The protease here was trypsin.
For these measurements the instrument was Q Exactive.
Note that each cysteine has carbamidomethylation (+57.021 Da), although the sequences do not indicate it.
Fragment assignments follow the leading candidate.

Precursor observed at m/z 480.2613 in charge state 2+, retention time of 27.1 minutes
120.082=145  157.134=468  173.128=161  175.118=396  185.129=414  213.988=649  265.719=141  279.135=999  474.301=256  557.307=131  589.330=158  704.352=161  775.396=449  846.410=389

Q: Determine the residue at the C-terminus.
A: Arginine, i.e. R.

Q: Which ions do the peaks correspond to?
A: 157.134 a2 | 175.118 y1 | 185.129 b2 | 474.301 y4 | 589.330 y5 | 704.352 y6 | 775.396 y7

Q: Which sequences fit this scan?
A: LAADDLVSR
How sure: high

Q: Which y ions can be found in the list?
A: y1, y4, y5, y6 and y7.

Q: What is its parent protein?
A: Chromosome partition protein Smc (smc, P9WGF3), residues 229 to 237.

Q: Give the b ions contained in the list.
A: b2.

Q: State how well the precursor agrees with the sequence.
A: Calculation gives m/z 480.2615, hence an error of -0.3 ppm.